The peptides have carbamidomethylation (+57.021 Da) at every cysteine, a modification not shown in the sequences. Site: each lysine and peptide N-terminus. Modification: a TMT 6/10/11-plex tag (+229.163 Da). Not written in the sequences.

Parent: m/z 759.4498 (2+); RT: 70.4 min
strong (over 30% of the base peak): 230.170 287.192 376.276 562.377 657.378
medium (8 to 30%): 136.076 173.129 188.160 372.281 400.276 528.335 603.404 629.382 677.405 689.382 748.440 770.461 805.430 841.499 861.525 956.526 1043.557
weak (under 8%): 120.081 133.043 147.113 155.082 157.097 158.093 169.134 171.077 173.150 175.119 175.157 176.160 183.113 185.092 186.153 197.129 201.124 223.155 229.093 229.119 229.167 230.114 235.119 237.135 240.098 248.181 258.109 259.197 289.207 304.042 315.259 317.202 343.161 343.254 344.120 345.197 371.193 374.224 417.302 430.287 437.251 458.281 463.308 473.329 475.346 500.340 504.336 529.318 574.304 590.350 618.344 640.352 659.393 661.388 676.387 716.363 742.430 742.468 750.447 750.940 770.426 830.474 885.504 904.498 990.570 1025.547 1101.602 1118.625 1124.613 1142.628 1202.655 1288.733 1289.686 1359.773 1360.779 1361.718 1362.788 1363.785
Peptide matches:
1. GIQEIADSVK	99%
Mods: only the fixed ones
Protein match: Pyruvate dehydrogenase protein X component, mitochondrial (Pdhx, Q8BKZ9)
Precursor neutral mass: 1516.885 Da
Stretches of unproven order: none
Peak assignments: y1 at 376.28, y2 at 475.35, y3 at 562.38, y4 at 677.41, y5 at 748.44, y6 at 861.53, y7 at 990.57, y8 at 1118.63, b1 at 287.19, b2 at 400.28, b3 at 528.34, b4 at 657.38, b5 at 770.46, b6 at 841.50, b7 at 956.53, b8 at 1043.56, b9 at 1142.63, y4-H2O at 659.39, y8-NH3 at 1101.60, b4-NH3 at 640.35, b8-H2O at 1025.55, b9-H2O at 1124.61, a1 at 259.20, a2 at 372.28, a3 at 500.34, a4 at 629.38, a5 at 742.47, parent-H2O++ at 750.45, parent-NH3++ at 750.94, QE-CO internal at 230.11, QE-H2O internal at 240.10, QE internal at 258.11, IQE internal at 371.19, cleaved tag at 230.17

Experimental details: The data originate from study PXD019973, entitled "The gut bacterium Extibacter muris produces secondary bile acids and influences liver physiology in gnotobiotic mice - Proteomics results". Sample organism: Mus musculus. Sample details: material: liver. Proteolysis was carried out with trypsin. MS instrument: Q Exactive HF.